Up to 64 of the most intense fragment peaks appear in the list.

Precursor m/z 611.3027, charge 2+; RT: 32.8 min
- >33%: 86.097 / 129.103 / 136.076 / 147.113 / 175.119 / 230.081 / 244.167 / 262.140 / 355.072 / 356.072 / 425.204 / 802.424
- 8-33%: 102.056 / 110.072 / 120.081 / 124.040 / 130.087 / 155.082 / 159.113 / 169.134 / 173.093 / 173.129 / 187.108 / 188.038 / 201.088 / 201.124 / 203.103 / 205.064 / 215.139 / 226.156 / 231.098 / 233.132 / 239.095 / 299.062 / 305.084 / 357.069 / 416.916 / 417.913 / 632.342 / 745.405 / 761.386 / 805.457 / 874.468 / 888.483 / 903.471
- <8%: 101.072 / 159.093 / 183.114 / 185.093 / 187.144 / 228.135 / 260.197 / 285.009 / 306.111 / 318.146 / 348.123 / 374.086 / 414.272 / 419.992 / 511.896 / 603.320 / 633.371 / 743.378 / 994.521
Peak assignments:
147.113  y1 +K
244.167  y2 +P
414.272  y4 +GL
632.342  y6 +SM
761.386  y7 +E
874.468  y8 +L
201.088  b2 +AE
348.123  b3 +M[+15.9949]
129.103  y1-H2O
130.087  y1-NH3
226.156  y2-H2O
743.378  y7-H2O
173.093  a2
86.097  imm L/I
102.056  imm E
Putative peptide: AEM[+15.9949]LESMGLPK, fairly high
PTMs: oxidation on M3 | Elemental formula: C51H88N12O18S2 | Share of listed intensity explained: 32% | Bond coverage: 7 of 10 | Organism: Sordaria macrospora | Precursor neutral mass: 1220.591 Da

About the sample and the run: Sample organism: Sordaria macrospora. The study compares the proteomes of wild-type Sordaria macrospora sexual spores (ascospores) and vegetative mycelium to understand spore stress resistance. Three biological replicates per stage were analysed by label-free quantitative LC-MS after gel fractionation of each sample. Recorded for this sample: genotype: wild type; medium: SWG medium. Cleaved with trypsin. MS/MS on Q Exactive HF, fragmentation by HCD.